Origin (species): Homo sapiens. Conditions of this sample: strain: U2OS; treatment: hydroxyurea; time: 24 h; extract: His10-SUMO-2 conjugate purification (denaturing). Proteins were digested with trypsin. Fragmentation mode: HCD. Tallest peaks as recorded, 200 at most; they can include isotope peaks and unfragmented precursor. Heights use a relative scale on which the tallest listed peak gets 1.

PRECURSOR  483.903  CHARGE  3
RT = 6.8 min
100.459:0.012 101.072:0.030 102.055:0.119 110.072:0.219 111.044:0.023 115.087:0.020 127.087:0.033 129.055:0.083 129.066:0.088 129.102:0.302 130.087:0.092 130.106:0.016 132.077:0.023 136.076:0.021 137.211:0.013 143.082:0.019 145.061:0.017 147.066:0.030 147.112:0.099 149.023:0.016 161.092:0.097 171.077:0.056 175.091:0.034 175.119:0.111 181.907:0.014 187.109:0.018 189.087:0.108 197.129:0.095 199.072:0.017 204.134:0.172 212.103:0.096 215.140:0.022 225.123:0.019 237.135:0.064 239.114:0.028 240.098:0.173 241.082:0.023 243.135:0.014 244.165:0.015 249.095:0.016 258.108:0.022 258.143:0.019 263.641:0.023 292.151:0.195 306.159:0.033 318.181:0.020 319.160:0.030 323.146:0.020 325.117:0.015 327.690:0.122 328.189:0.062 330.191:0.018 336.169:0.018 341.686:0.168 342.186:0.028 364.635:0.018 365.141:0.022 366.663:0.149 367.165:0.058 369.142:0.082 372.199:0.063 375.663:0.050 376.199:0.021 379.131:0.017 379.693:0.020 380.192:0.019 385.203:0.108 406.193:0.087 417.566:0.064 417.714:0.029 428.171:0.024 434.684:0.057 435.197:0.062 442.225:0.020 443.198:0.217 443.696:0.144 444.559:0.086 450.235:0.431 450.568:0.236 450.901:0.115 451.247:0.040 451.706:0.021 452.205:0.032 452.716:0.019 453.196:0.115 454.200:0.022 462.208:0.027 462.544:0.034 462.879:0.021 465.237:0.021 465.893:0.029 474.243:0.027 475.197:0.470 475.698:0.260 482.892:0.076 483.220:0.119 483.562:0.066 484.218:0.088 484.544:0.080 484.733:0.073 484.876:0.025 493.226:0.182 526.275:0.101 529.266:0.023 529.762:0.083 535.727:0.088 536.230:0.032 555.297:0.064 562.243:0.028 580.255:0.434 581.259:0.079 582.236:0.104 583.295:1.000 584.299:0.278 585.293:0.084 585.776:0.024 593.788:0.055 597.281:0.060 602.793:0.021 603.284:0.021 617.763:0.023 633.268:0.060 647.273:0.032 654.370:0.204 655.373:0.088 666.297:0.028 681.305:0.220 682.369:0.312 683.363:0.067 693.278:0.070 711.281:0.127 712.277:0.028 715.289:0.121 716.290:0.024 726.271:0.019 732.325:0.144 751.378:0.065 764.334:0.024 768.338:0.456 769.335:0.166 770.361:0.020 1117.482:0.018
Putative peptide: GRASPGGVSTSSSDGK
Probability correct: 99%
Modifications: none
Molecular formula: C56H96N20O25
Bond coverage: 11 of 15
Protein's organism: Homo sapiens
Residues the ladder does not order: G1-S4, P5-G6
Peak annotations: y1-H2O+ (129.102), y1-NH3+ (130.087), y1-H2O+ isotope (130.106), y1+ (147.112), internal ST-CO (161.092), internal ST-H2O (171.077), y2-NH3+ (187.109), internal ST (189.087), y2+ (204.134), internal PGG (212.103), b6++ (263.641), b7++ (292.151), y3+ (319.160), b8++ (341.686), b8++ isotope (342.186), b4+ (372.199), y8-H2O++ (375.663), b9-H2O++ (376.199), b9++ (385.203), y4+ (406.193), b5-H2O+ (451.247), y5+ (493.226), b6+ (526.275), a7+ (555.297), y6-H2O+ (562.243), y6+ (580.255), y6+ isotope (581.259), b7+ (583.295), b7+ isotope (584.299), a8+ (654.370), a8+ isotope (655.373), y7+ (681.305), b8+ (682.369), b9-H2O+ (751.378), y8+ (768.338), y8+ isotope (769.335)